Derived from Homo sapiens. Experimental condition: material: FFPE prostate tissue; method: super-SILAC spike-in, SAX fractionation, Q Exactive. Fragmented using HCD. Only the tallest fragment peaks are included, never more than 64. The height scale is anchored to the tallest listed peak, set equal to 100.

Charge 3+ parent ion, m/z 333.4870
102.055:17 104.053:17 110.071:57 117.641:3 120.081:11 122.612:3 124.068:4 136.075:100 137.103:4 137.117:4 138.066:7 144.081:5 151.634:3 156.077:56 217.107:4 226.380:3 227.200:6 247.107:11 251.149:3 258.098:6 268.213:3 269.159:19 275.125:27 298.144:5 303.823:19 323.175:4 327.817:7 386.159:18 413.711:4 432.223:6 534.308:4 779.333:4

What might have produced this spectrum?
#1 HHEYYLH: near certain

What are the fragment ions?
* 102.055 = E immonium
* 110.071 = H immonium
* 136.075 = Y immonium
* 138.066 = b2(2+)
* 156.077 = y1
* 251.149 = y2-H2O
* 269.159 = y2
* 275.125 = b2
* 298.144 = y4(2+)
* 386.159 = b3-H2O
* 432.223 = y3